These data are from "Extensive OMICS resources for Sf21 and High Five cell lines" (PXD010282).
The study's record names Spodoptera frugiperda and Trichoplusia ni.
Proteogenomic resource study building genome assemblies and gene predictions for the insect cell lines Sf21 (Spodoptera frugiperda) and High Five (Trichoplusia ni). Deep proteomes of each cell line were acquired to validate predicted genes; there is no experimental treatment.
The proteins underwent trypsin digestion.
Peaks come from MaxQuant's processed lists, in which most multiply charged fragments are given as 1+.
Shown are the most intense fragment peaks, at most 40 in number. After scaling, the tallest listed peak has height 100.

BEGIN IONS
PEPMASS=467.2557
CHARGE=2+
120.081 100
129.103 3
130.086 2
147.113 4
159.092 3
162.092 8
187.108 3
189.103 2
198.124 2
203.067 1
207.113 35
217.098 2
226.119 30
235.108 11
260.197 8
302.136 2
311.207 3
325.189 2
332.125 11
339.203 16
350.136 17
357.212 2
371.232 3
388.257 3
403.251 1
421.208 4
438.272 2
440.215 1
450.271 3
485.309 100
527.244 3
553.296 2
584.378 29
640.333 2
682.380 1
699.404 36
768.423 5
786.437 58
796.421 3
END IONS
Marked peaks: 120.08 -> F immonium | 129.10 -> y1-H2O | 130.09 -> y1-NH3 | 147.11 -> y1 | 198.12 -> internal PQ-CO | 203.07 -> internal SD | 207.11 -> a2 | 217.10 -> b2-H2O | 226.12 -> internal PQ | 235.11 -> b2 | 260.20 -> y2 | 302.14 -> internal SDV | 325.19 -> internal VPQ | 332.13 -> b3-H2O | 339.20 -> internal PQI | 350.14 -> b3 | 371.23 -> y3-NH3 | 388.26 -> y3 | 438.27 -> internal VPQI | 440.22 -> internal DVPQ | 485.31 -> y4 | 584.38 -> y5 | 682.38 -> y6-NH3 | 699.40 -> y6 | 768.42 -> y7-H2O | 786.44 -> y7
Sequence: FSDVPQIK
Posterior probability: 0.99
PTMs: none; Elemental formula: C43H68N10O13; Theoretical neutral mass: 932.4967 Da; Precursor error: +0.1 ppm; Protein: Serine/threonine-protein kinase RIO1 (LOC113497136, A0A7E5VVH7); Position in protein: 22-29; Order taken from the database: none